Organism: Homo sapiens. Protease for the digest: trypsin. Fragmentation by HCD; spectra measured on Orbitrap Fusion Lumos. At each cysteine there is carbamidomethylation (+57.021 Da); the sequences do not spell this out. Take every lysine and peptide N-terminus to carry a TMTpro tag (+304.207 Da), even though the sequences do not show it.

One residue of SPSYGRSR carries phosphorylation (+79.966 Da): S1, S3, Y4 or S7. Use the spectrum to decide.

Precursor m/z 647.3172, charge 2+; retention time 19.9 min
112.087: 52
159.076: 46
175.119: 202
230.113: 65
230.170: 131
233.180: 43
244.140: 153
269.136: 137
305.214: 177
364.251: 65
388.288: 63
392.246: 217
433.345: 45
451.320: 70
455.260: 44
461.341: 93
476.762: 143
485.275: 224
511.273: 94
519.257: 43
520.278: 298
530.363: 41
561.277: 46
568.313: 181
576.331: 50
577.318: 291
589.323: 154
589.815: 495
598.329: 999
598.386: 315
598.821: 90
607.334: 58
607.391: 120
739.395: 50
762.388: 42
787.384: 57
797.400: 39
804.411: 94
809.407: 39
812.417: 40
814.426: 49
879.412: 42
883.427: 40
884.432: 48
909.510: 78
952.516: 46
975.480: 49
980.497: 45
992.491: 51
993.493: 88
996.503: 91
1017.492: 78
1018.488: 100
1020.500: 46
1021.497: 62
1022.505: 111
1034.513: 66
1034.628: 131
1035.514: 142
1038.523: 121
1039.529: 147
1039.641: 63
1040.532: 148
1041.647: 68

The modification is assigned to S7: SPSYGRS(+79.97)R. A fit to b6²⁺ at 476.762, b4 at 739.395 and b6 at 952.516 is obtained with S7 and not with Y4. ion(s): b6²⁺ at 476.762, b3 at 576.331 and b4 at 739.395 | fits: S7 | does not fit: S3. The site that agrees with b1 at 392.246, b6²⁺ at 476.762 and b3 at 576.331 is S7 and not S1.

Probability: 99%
Annotation: R-NH3 immonium = 112.09, y1 = 175.12, y2-H3PO4 = 244.14, tag ion = 305.21, a1 = 364.25, b1 = 392.25, b6²⁺ = 476.76, b7-H3PO4²⁺ = 511.27, int(PSYGR) = 561.28, b3 = 576.33, prec-H3PO4²⁺ = 598.33, b4 = 739.40, y7-H3PO4 = 804.41, b6 = 952.52